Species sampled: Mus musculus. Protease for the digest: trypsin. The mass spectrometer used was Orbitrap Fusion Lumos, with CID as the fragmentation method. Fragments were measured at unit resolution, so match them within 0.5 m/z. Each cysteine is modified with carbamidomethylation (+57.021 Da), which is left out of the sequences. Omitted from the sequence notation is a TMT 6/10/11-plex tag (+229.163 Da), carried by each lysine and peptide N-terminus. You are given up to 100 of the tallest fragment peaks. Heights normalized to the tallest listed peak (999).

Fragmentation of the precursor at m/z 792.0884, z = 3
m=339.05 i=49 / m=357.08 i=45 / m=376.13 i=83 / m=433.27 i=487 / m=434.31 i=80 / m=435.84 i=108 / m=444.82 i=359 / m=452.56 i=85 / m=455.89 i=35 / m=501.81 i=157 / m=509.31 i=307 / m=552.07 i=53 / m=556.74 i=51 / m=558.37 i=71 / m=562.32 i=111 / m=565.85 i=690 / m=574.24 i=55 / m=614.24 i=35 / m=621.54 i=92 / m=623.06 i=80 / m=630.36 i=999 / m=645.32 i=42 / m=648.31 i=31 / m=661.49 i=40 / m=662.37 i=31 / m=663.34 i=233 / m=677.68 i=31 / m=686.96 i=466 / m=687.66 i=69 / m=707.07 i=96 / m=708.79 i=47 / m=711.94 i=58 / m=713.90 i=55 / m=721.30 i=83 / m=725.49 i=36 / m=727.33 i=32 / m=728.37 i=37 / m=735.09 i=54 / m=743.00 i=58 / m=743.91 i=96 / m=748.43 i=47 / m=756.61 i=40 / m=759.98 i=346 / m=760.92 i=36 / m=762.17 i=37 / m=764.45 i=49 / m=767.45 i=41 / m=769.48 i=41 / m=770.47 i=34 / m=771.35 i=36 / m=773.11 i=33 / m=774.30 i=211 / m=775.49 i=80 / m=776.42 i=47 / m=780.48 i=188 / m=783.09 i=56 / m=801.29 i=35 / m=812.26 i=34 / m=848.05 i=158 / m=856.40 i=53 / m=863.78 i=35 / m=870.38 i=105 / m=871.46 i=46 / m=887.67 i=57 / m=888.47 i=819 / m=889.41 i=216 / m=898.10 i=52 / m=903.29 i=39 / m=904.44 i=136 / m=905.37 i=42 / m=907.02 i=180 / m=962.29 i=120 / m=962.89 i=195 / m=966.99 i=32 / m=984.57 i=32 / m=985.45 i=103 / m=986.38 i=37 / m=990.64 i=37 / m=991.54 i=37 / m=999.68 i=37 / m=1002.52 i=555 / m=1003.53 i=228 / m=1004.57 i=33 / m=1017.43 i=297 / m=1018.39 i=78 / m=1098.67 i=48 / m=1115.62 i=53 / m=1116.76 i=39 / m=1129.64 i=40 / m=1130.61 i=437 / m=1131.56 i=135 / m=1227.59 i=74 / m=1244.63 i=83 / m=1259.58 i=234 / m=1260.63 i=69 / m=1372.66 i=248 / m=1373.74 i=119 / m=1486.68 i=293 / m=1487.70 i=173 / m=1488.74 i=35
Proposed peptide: DTQSNELIEINPQTEGK 99%
Modifications: only the fixed ones
Chemical formula: C95[13C]8H170N24[15N]2O37
Theoretical neutral mass: 2373.2429 Da
Share of listed intensity explained: 73%
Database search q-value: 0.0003
Taxon: Mus musculus
Fragment annotation: 630.36 [b9++], 888.47 [y6], 565.85 [b8++], 1002.52 [y7], 433.27 [y2], 686.96 [b10++], 1130.61 [b8], 444.82 [y6++], 509.31 [b7++], 1017.43 [b7], 1486.68 [b11], 1372.66 [b10], 1259.58 [b9], 663.34 [y4], 1003.53 [y7 iso1], 889.41 [y6 iso1], 774.30 [y5-NH3], 907.02 [b14++], 1487.70 [b11 iso1], 501.81 [y7++], 904.44 [b6], 1131.56 [b8 iso1], 1373.74 [b10 iso1], 562.32 [y3], 870.38 [y6-H2O], 985.45 [y7-NH3], 743.91 [b11++], 621.54 [b9-H2O++], 376.13 [y1], 1244.63 [y9], 434.31 [y2 iso1], 1018.39 [b7 iso1], 1227.59 [y9-NH3], 558.37 [y8++], 1260.63 [b9 iso1], 574.24 [b3], 1115.62 [y8], 856.40 [b13++], 905.37 [b6 iso1], 645.32 [y4-H2O], 1116.76 [y8 iso1], 986.38 [y7-NH3 iso1], 984.57 [y7-H2O]